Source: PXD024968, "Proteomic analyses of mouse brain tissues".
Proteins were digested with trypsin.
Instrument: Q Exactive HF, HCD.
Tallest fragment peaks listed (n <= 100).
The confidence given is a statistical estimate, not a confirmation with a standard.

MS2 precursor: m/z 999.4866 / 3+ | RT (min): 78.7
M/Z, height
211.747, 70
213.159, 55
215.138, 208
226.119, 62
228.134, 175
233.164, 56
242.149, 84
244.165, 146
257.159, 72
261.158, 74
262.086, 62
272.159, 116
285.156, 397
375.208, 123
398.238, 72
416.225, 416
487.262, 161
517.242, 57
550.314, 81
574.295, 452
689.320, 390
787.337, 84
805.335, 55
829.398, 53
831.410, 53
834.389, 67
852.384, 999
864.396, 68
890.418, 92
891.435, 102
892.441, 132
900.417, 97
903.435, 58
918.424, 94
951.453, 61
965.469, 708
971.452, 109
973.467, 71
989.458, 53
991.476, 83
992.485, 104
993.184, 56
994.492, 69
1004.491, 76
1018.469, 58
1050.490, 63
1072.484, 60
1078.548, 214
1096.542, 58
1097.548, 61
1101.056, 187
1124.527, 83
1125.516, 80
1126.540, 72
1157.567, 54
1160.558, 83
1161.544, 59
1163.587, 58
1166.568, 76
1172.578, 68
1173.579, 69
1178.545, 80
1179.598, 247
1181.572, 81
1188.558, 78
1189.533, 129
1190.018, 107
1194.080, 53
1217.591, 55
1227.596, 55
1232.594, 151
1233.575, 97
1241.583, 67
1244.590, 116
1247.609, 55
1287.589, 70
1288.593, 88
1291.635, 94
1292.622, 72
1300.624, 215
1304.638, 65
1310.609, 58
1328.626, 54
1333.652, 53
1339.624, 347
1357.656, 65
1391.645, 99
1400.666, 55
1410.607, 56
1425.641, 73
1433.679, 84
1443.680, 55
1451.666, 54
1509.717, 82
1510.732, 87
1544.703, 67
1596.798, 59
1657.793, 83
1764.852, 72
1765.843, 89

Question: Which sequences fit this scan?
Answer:
- TLGADDTMLAKDPASGIC[Carbamidomethyl]TLLYDSAPSGR | 99%

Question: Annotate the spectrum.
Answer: 416.225 -> y4, 487.262 -> y5 +A, 574.295 -> y6 +S, 689.320 -> y7 +D, 852.384 -> y8 +Y, 965.469 -> y9 +L, 1078.548 -> y10 +L, 1179.598 -> y11 +T, 1339.624 -> y12 +C[Carbamidomethyl], 1509.717 -> y14 +GI, 1764.852 -> y17 +PAS, 1004.491 -> y19^2 +KD, 1096.542 -> y21^2 +LA, 1391.645 -> y27^2, 215.138 -> b2 +TL, 272.159 -> b3 +G, 805.335 -> b8, 918.424 -> b9 +L, 989.458 -> b10 +A, 1232.594 -> b12 +KD, 1400.666 -> b14 +PA, 1544.703 -> b16 +SG, 1657.793 -> b17 +I, 829.398 -> b17^2, 787.337 -> b8-H2O, 900.417 -> b9-H2O, 971.452 -> b10-H2O, 244.165 -> a3, 242.149 -> int LGA, 262.086 -> int C[Carbamidomethyl]T, 1510.732 -> y14 M+1, 1765.843 -> y17 M+1